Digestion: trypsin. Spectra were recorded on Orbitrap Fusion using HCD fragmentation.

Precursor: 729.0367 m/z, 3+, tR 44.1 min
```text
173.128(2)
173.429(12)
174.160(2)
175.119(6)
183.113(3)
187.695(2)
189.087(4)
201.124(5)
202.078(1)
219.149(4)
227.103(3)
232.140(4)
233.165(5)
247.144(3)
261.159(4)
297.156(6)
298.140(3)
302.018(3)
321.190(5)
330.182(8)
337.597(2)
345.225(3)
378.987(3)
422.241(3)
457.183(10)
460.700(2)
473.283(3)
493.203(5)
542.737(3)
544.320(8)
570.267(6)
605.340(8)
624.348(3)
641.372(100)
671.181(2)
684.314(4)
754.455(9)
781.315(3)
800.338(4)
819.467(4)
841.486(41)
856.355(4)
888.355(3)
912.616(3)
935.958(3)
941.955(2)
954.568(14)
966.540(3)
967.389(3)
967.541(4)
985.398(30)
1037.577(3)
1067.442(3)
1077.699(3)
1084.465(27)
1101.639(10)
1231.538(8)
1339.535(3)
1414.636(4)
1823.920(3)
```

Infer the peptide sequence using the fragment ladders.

The precursor has m/z 729.0367 and charge 3+, which gives a neutral mass of 2184.088 Da.

y fragments, read from the C-terminus, starting with one water and one proton (19.018):
y1 175.119: +156.101 = R
y2 232.140: +57.021 = G
y3 345.225: +113.085 = L/I
y4 473.283: +128.058 = Q
y5 544.320: +71.037 = A
y6 641.372: +97.052 = P
y7 754.455: +113.083 = L/I
y8 841.486: +87.031 = S
y9 954.568: +113.082 = L/I
y10 1101.639: +147.071 = F
Beyond the last y ion, up to the whole peptide (MH+): 1083.46 = unidentified residues

b ladder, starting at 1.007 for a proton, read from the N-terminus:
b? 457.183: +456.176 = unidentified residues
b? 570.267: +113.084 = L/I
b? 684.314: +114.047 = N
b? 856.355: +172.041 = maybe D + G; order not shown
b? 985.398: +129.043 = E
b? 1084.465: +99.067 = V
b? 1231.538: +147.073 = F

The steps fix [456.176 Da]LN[172.041 Da]EVFLSLPAQLGR, where a mass stands for residues that they leave open. Leu and Ile weigh the same, so both are written L.

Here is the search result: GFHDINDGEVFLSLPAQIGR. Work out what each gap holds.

- GFHD: calculated 456.176, observed 456.176
- DG: calculated 172.048, observed 172.041
Its calculated mass is 2184.096 Da, and the precursor gives 2184.088.

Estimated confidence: near certain
Interpreted peaks: int. LS-CO (173.13), y1 (175.12), int. LS-H2O (183.11), int. LS (201.12), int. VF-CO (219.15), y2 (232.14), int. FL-CO (233.17), int. VF (247.14), int. FL (261.16), int. PAQ (297.16), y6++ (321.19), y3 (345.23), b4 (457.18), y4 (473.28), b9++ (493.20), b10++ (542.74), y5 (544.32), b5 (570.27), y6-NH3 (624.35), y6 (641.37), b6 (684.31), y7 (754.46), y8 (841.49), b8 (856.36), y9 (954.57), b9-H2O (967.39), b9 (985.40), b10-NH3 (1067.44), b10 (1084.47), y10 (1101.64), b11 (1231.54), b13-NH3 (1414.64)
Apparently also in the isolation window: DTVGQYESHMAFTLPGLYR [z=3] - y5 (605.34), y7 (819.47), y8 (966.54), y9 (1037.58)